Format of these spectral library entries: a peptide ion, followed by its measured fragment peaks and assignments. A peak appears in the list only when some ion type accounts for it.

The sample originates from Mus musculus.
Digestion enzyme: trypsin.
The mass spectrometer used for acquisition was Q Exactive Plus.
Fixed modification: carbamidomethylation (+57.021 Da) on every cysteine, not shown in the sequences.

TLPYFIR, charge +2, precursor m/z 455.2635
70.0656 74 imm P
86.0968 90 imm L/I
120.0808 100 imm F
136.0753 22 imm Y
175.1185 22 y1
187.1436 97 a2
215.1380 7 b2
233.1281 15 internal PY-CO
261.1224 8 internal PY
288.2019 6 y2
348.1966 14 y5^2+
435.2721 28 y3
598.3342 36 y4
695.3855 58 y5
Match probability: 98%